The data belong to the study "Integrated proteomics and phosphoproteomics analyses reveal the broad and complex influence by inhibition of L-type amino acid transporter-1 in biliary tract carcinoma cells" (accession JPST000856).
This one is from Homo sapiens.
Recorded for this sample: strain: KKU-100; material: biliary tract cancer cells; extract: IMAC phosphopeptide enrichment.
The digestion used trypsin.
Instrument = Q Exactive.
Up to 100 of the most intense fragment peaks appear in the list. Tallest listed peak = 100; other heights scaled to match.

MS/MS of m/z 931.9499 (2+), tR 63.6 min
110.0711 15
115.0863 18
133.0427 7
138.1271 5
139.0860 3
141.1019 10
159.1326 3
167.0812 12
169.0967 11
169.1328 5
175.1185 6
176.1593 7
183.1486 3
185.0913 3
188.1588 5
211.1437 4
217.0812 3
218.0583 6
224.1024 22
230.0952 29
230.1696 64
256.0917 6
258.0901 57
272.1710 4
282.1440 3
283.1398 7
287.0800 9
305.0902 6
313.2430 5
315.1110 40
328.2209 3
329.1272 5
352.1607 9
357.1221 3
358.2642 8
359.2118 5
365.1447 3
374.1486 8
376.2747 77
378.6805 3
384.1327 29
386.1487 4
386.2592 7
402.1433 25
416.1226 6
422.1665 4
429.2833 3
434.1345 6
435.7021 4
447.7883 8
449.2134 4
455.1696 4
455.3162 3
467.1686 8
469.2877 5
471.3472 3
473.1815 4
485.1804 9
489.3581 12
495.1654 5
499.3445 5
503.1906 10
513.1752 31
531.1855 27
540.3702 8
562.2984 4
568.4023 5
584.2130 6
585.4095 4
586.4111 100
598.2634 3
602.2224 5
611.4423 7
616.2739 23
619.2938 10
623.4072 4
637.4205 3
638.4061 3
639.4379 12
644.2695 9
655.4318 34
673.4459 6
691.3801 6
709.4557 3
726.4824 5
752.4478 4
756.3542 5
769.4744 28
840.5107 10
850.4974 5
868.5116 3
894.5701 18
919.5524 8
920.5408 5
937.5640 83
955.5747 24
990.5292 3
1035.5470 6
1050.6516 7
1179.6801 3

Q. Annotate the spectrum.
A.
- 376.2747: y1
- 489.3581: y2
- 586.4111: y3
- 1035.5470: y7
- 185.0913: b2
- 282.1440: b3
- 358.2642: y1-H2O
- 471.3472: y2-H2O
- 568.4023: y3-H2O
- 655.4318: y4-H3PO4
- 769.4744: y5-H3PO4
- 840.5107: y6-H3PO4
- 937.5640: y7-H3PO4
- 469.2877: y7-H3PO4++
- 1050.6516: y8-H3PO4
- 1179.6801: y9-H3PO4
- 167.0812: b2-H2O
- 283.1398: int(PAN)
- 287.0800: int(C[Carbamidomethyl]GS-H2O)
- 305.0902: int(C[Carbamidomethyl]GS)
- 315.1110: int(PC[Carbamidomethyl]G)
- 329.1272: int(APC[Carbamidomethyl])
- 386.1487: int(APC[Carbamidomethyl]G)
- 402.1433: int(PC[Carbamidomethyl]GS)
- 434.1345: int(C[Carbamidomethyl]GSE)
- 531.1855: int(PC[Carbamidomethyl]GSE)
- 644.2695: int(PC[Carbamidomethyl]GSEL)
- 133.0427: imm C(cam)
- 230.1696: cleaved tag

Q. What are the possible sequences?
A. [Acetyl]-AAPC[Carbamidomethyl]GSELPANS[Phospho]PLK[TMT6plex]
How sure: near certain

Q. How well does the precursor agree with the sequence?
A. The error is +0.2 ppm relative to the theoretical m/z of 931.9497.

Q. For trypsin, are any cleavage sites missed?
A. None.

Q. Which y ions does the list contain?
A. y1, y2, y3 and y7.

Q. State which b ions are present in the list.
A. b2 and b3.